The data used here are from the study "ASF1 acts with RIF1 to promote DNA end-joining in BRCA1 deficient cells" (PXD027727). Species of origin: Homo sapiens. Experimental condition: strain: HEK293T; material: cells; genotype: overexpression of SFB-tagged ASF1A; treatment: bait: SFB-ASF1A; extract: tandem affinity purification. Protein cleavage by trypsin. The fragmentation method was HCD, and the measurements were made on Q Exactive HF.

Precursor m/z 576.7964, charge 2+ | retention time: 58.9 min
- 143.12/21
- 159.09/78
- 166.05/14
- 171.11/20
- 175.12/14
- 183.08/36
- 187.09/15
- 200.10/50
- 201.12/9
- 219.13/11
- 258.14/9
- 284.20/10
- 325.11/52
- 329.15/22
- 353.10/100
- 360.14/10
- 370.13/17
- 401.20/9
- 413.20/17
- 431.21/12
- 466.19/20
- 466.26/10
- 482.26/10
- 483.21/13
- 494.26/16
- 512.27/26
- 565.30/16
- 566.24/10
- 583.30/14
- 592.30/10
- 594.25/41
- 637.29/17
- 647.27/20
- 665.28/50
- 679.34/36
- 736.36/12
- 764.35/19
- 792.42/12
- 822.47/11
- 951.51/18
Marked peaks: 219.13 y2 +LS; 200.10 b2 +AQ; 353.10 b3 +E(al); 466.19 b4 +L; 594.25 b5 +Q; 665.28 b6 +A; 764.35 b7 +V; 201.12 y2-H2O; 258.14 y3-H2O; 183.08 b2-NH3; 647.27 b6-H2O; 325.11 a3; 637.29 a6; 736.36 a7; 143.12 internal-AV-CO; 171.11 internal-AV; 284.20 internal-AVL
Best candidate: AQELQAVLGLS with an aluminium ion in place of three protons (+23.958 Da) (unlocalised)
Assignment confidence: highly likely
Protein: Importin-4 (IPO4, Q8TEX9)
Location: 1071-1081
Precursor neutral mass: 1151.578 Da